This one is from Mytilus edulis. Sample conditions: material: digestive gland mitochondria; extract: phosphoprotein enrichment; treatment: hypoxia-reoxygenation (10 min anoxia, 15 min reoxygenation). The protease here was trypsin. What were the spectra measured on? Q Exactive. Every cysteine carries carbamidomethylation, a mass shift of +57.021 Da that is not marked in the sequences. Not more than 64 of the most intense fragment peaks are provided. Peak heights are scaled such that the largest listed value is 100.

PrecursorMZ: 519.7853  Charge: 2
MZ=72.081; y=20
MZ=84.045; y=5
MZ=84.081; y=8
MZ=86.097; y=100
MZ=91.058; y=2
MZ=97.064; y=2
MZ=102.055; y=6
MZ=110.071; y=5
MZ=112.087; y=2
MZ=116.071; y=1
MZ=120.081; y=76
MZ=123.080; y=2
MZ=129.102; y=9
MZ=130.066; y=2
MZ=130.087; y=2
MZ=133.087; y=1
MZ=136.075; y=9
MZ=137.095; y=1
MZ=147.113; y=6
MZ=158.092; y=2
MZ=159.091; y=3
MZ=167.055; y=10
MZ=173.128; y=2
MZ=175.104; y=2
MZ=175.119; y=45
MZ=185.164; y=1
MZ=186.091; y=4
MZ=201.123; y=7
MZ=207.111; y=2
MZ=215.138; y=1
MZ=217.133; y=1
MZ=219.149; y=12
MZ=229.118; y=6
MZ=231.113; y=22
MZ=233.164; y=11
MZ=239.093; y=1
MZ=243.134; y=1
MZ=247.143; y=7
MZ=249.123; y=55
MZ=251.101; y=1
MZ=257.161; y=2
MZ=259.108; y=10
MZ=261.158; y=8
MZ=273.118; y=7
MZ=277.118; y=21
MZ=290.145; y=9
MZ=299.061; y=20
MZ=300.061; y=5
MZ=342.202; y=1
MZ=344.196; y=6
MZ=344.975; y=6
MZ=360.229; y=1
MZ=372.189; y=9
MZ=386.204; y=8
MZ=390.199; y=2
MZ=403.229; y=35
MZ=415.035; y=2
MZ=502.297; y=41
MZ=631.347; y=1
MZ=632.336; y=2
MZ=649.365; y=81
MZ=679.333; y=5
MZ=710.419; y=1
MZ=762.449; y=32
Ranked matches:
* EFIFVIDR | firm, 99%
Mods: none; Calculated monoisotopic mass: 1037.5546 Da; Matched intensity: 81%; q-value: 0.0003
Peak identities: 86.097 is L/I immonium; 649.365 is y5; 120.081 is F immonium; 249.123 is a2; 175.119 is y1; 502.297 is y4; 403.229 is y3; 762.449 is y6; 277.118 is b2; 72.081 is V immonium; 219.149 is FV-CO internal; 233.164 is FI-CO internal; 259.108 is b2-H2O; 290.145 is y2; 372.189 is b3-H2O; 261.158 is FI internal; 386.204 is y3-NH3; 247.143 is FV internal; 201.123 is ID-CO internal; 273.118 is y2-NH3; 229.118 is ID internal; 102.055 is a1; 84.045 is E-H2O immonium; 158.092 is y1-NH3; 632.336 is y5-NH3; 390.199 is b3; 112.087 is R-NH3 immonium; 360.229 is IFV internal